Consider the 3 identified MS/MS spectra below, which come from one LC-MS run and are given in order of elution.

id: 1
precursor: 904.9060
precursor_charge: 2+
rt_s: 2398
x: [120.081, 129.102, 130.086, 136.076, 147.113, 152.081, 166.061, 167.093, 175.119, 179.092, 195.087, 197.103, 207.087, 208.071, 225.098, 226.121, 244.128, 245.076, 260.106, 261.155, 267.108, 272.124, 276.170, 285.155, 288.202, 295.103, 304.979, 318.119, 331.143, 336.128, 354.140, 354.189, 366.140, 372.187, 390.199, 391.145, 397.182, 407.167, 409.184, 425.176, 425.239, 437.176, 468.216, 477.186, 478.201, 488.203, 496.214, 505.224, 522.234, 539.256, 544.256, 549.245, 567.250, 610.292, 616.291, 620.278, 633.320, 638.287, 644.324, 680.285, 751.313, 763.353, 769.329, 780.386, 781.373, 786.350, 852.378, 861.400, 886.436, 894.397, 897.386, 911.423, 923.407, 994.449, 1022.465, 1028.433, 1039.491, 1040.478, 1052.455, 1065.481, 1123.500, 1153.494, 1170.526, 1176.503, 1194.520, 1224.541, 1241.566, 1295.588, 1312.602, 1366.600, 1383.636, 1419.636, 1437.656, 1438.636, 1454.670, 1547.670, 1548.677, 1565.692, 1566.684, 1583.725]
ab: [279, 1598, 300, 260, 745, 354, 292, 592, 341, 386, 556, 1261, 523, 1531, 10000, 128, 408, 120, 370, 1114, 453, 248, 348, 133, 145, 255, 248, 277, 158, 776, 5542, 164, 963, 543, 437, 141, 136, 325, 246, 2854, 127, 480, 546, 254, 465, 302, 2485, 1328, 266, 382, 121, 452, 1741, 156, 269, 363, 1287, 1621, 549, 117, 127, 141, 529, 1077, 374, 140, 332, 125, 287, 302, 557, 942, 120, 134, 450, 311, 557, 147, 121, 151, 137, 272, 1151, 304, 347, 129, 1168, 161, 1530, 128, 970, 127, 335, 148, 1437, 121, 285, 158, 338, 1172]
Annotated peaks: [(147.113, "y1"), (261.155, "y2"), (390.199, "y3"), (505.224, "y4"), (633.320, "y5"), (780.386, "y6"), (911.423, "y7"), (1039.491, "y8"), (1170.526, "y9"), (1241.566, "y10"), (1312.602, "y11"), (1383.636, "y12"), (1454.670, "y13"), (1583.725, "y14"), (225.098, "b2"), (354.140, "b3"), (425.176, "b4"), (496.214, "b5"), (567.250, "b6"), (638.287, "b7"), (769.329, "b8"), (897.386, "b9"), (1028.433, "b10"), (1547.670, "b14"), (129.102, "y1-18"), (130.086, "y1-17"), (244.128, "y2-17"), (372.187, "y3-18"), (488.203, "y4-17"), (616.291, "y5-17"), (763.353, "y6-17"), (894.397, "y7-17"), (1022.465, "y8-17"), (1153.494, "y9-17"), (1224.541, "y10-17"), (1366.600, "y12-17"), (1437.656, "y13-17"), (1565.692, "y14-18"), (1566.684, "y14-17"), (852.378, "y15-17^2+"), (207.087, "b2-18"), (336.128, "b3-18"), (407.167, "b4-18"), (478.201, "b5-18"), (549.245, "b6-18"), (620.278, "b7-18"), (751.313, "b8-18"), (197.103, "a2"), (397.182, "a4"), (468.216, "a5"), (539.256, "a6"), (610.292, "a7"), (245.076, "int DE"), (260.106, "int MQ"), (267.108, "int HE"), (272.124, "int EAA"), (276.170, "int FK"), (285.155, "int AAAA"), (331.143, "int AMQ"), (391.145, "int MQM"), (409.184, "int HEAA"), (522.234, "int MFKD"), (120.081, "F immonium"), (1548.677, "b14 13C")]
Assignment: SHEAAAAMQMFKDENK via the M+1 peak
Conf.: 99%
Lower-ranked matches: none

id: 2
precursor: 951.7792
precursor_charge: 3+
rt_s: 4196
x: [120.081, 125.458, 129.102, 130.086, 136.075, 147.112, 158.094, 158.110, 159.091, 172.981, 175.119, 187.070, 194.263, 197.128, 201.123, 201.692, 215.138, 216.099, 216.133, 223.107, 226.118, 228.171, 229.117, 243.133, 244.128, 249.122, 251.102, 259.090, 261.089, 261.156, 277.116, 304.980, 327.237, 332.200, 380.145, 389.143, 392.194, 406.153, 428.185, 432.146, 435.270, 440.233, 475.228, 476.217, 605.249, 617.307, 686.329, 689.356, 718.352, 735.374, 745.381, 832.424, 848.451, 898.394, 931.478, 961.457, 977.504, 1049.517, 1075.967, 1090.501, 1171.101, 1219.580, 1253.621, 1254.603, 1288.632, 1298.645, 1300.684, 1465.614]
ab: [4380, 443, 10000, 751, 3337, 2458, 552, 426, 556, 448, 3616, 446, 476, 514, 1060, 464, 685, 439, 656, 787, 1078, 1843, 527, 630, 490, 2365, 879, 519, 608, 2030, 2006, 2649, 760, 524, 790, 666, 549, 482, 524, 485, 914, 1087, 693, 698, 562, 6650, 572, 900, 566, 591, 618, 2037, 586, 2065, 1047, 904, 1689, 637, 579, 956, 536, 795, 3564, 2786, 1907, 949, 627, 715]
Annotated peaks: [(147.112, "y1"), (261.156, "y2"), (392.194, "y3"), (617.307, "y5"), (832.424, "y7"), (961.457, "y8"), (1090.501, "y9"), (1219.580, "y10"), (1465.614, "y12"), (228.171, "b2"), (327.237, "b3"), (931.478, "b8"), (1288.632, "b11"), (129.102, "y1-18"), (130.086, "y1-17"), (244.128, "y2-17"), (120.081, "F immonium")]
Assignment: VKVDNFLDLEDVDMEEESKPQMNK via the M+1 peak
Conf.: 99%
Lower-ranked matches: none

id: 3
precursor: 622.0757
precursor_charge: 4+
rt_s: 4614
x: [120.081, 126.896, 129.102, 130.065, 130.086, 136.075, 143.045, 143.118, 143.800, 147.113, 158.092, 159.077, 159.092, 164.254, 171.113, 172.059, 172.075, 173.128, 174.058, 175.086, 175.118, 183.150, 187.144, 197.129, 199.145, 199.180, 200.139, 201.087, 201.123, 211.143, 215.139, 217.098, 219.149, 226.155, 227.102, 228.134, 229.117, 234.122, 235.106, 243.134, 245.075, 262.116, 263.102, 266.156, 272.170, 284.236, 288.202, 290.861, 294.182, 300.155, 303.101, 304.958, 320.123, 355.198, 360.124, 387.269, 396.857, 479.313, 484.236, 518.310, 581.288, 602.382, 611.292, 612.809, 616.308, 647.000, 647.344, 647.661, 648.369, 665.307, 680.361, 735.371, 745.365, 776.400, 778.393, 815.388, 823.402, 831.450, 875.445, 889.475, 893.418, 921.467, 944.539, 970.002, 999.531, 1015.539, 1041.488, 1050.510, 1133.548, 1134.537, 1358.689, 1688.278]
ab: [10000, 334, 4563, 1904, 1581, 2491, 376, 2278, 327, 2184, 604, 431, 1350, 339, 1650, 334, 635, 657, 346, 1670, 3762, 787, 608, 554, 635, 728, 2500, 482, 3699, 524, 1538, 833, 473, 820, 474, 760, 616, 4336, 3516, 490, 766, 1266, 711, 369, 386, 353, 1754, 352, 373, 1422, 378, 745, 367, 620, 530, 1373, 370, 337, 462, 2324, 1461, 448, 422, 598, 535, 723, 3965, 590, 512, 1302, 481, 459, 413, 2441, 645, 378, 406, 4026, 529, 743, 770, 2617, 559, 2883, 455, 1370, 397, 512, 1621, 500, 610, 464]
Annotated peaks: [(175.118, "y1"), (288.202, "y2"), (387.269, "y3"), (518.310, "y4"), (647.344, "y5"), (776.400, "y6"), (889.475, "y7"), (1133.548, "y9"), (1358.689, "y11"), (921.467, "y15^2+"), (970.002, "y16^2+"), (647.000, "y16^3+"), (262.116, "b2"), (158.092, "y1-17"), (735.371, "y12-18^2+"), (234.122, "a2"), (355.198, "int PKE"), (484.236, "int PKEE"), (581.288, "int PPKEE"), (120.081, "F immonium")]
Assignment: NFGILPPKEEPKDEIEEMVLR via the M+2 peak
Conf.: 95%
Lower-ranked matches: none

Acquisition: organism=Mus musculus. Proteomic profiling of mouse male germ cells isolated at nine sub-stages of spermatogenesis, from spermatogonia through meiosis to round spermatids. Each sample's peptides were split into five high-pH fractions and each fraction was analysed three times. Proteolytic enzyme: trypsin. MS/MS on Q Exactive HF, fragmentation by HCD.